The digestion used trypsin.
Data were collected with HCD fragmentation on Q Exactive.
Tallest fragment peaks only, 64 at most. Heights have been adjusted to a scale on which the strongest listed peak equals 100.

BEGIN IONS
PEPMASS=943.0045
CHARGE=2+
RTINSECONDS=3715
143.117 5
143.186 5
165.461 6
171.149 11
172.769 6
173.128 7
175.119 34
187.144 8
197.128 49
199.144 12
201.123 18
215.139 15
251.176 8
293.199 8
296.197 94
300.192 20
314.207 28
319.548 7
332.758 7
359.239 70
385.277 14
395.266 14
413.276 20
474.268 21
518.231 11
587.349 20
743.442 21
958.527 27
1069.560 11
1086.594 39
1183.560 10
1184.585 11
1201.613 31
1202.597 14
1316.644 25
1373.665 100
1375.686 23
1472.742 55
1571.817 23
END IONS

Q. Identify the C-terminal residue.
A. Arginine, R.

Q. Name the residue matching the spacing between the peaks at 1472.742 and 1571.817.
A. The residue matching the gap of 99.075 is valine (V), residue mass 99.068.

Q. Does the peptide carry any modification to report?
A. No.

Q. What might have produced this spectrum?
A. ITVVVGDDQSQGVIDALR, high

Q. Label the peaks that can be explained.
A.
internal VV-CO 171.149
internal TV-CO 173.128
y1 175.119
a2 187.144
b2-H2O 197.128
internal VV 199.144
internal TV 201.123
b2 215.139
b3-H2O 296.197
internal TVV 300.192
b3 314.207
y3 359.239
b4-H2O 395.266
b4 413.276
y4 474.268
y5 587.349
y7 743.442
y9 958.527
y10-NH3 1069.560
y10 1086.594
y11-NH3 1184.585
y11 1201.613
y12 1316.644
y13 1373.665
y14 1472.742
y15 1571.817

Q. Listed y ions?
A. y1, y3, y4, y5, y7, y9, y10, y11, y12, y13, y14 and y15.

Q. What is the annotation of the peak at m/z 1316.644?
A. The ion y12 gives the peak at m/z 1316.644; it corresponds to the last 12 residues (DDQSQGVIDALR), charge 1+.